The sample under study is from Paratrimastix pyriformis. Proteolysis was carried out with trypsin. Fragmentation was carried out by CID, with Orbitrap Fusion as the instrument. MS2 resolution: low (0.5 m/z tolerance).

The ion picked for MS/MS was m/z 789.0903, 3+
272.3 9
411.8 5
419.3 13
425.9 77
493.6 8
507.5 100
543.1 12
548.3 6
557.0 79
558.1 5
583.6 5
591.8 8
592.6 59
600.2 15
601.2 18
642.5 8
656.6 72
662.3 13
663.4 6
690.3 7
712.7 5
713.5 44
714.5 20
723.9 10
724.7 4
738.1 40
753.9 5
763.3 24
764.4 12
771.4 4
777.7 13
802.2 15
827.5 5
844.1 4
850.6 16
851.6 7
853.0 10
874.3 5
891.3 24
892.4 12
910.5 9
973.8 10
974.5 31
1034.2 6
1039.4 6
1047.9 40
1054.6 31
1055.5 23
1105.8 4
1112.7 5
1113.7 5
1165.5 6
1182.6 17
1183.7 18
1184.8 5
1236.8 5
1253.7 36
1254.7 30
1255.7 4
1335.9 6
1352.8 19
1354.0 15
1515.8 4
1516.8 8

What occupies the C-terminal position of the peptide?
R, that is, arginine.

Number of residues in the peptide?
Length: 18 residues.

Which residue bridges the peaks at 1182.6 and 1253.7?
The gap comes to 71.1. The residue that fits is alanine (A), residue mass 71.0.

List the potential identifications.
[TMT6plex]-GLTVLHYVAQYQTNEFPR
How sure: confident

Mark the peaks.
272.3 y2
419.3 y3
425.9 b6^2
507.5 b7^2
548.3 y4
557.0 b8^2
591.8 y9^2
592.6 b9^2
600.2 b4
656.6 b10^2
662.3 y5
663.4 y5 iso1
713.5 b5
714.5 b5 iso1
738.1 b11^2
763.3 y6
764.4 y6 iso1
802.2 b12^2
850.6 b6
851.6 b6 iso1
853.0 b13^2
891.3 y7
892.4 y7 iso1
973.8 b15^2
1047.9 b16^2
1054.6 y8
1055.5 y8 iso1
1112.7 b8
1182.6 y9
1183.7 b9
1184.8 b9 iso1
1253.7 y10
1254.7 y10 iso1
1352.8 y11
1515.8 y12

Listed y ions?
y2, y3, y4, y5, y6, y7, y8, y9, y10, y11 and y12.

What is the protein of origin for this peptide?
Nucleolar protein 10 (PAPYR_9278, A0ABQ8UDI8), residues 1124 to 1141.